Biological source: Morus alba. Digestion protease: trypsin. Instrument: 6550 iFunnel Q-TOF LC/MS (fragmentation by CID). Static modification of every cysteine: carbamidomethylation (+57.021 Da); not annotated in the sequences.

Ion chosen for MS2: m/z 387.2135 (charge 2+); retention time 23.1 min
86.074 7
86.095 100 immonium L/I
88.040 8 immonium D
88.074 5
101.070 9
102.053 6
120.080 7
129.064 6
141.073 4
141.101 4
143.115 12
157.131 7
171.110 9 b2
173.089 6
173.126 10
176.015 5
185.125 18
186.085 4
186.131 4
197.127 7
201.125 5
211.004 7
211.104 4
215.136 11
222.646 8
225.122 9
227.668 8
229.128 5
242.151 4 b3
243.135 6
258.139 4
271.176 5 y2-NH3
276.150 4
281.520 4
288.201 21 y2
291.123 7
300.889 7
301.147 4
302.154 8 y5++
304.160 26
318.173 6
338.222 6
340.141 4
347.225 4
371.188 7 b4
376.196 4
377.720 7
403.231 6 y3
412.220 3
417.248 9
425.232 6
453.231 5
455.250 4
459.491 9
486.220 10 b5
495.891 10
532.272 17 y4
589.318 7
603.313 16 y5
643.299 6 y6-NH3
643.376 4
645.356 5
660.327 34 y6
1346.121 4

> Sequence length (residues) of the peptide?
The peptide is 7 residues long.

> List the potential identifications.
{"LGAEDLR": 0.95}